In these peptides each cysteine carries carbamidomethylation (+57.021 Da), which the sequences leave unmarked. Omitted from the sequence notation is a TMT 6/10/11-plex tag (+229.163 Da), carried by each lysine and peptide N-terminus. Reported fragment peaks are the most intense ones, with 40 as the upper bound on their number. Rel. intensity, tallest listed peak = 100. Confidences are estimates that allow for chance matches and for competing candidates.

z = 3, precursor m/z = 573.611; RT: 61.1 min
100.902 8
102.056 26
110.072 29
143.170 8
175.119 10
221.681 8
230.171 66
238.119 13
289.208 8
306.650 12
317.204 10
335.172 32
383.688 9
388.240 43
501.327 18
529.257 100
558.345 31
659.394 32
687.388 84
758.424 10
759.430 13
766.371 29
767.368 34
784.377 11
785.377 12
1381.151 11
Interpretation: SALGEAPPGT[Phospho]PPCR
Match probability: 0.99
Also possible: n/a
Chemical formula: C67[13C]4H117N19[15N]O25PS | Observed mass: 1717.811 Da
Fragment assignments: {"y1": 175.12, "y4": 529.26, "b1": 317.20, "b2": 388.24, "b3": 501.33, "b4": 558.35, "b5": 687.39, "b6": 758.42, "y5-98^2": 306.65, "y7-98": 766.37, "y7-98^2": 383.69, "a1": 289.21, "a5": 659.39, "immonium E": 102.06, "tag ion": 230.17}

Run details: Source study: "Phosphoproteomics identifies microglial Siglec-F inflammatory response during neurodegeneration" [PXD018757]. Sample origin: Mus musculus. Conditions of this sample: method: TMT labelled, phosphopeptide enrichment, LC-MS/MS. Digestion enzyme: trypsin. Fragmented using HCD.